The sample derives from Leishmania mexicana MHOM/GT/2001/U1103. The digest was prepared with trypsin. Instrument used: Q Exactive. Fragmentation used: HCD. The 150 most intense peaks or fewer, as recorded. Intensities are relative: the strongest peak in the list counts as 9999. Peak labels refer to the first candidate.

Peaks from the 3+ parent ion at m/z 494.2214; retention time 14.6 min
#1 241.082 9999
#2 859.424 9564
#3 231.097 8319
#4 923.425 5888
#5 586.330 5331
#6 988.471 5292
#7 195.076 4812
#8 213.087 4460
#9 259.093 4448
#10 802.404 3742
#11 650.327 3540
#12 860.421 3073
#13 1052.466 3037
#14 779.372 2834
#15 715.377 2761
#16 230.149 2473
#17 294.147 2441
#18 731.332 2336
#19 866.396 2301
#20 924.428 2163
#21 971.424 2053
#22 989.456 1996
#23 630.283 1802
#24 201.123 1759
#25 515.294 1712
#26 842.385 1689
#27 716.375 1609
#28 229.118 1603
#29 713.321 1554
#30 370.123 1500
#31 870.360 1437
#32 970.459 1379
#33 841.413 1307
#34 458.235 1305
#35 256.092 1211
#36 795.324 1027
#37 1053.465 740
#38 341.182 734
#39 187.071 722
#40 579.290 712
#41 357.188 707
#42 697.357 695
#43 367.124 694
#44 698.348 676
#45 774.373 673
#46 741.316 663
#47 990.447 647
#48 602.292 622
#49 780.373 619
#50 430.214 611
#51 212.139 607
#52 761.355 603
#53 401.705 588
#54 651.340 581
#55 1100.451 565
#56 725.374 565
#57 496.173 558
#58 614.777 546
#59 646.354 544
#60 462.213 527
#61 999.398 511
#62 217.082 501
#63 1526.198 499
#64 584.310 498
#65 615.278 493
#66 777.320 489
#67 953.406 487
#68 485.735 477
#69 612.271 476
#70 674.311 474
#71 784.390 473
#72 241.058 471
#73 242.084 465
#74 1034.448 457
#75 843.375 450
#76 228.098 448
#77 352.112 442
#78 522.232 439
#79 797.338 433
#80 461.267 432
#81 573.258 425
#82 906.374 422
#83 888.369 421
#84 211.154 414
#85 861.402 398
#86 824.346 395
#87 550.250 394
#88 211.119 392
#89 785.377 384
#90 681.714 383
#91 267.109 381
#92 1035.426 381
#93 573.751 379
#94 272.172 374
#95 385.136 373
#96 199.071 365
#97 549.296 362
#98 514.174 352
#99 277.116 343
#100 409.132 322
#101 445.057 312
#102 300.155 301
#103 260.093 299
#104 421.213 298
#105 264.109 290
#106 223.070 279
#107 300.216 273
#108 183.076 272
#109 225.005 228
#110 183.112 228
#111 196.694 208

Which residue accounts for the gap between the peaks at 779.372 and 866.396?
Delta = 87.024; match: serine (S) (residue mass 87.032).

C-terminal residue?
The residue is lysine (K).

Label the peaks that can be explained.
294.147 [y2 +M[Oxidation]K], 579.290 [y4 +RE], 650.327 [y5 +A], 779.372 [y6 +E], 866.396 [y7 +S], 923.425 [y8 +G], 462.213 [y8++], 1052.466 [y9 +E], 300.155 [b3 +AVE], 230.149 [y2-CH4SO], 515.294 [y4-CH4SO], 586.330 [y5-CH4SO], 715.377 [y6-CH4SO], 761.355 [y6-H2O], 802.404 [y7-CH4SO], 859.424 [y8-CH4SO], 430.214 [y8-CH4SO++], 988.471 [y9-CH4SO], 1034.448 [y9-H2O], 716.375 [y6-CH4SO iso1], 780.373 [y6 iso1], 860.421 [y8-CH4SO iso1], 924.428 [y8 iso1], 1053.465 [y9 iso1]

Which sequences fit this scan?
AVEEEGSEAREM[Oxidation]K (prob. 0.90)

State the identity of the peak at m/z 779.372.
The signal at m/z 779.372 corresponds to y6, namely the last 6 residues (EAREMK), charge 1+.

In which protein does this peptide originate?
Uncharacterized protein (LMXM_22_0730, E9AVQ7), residues 371 to 383.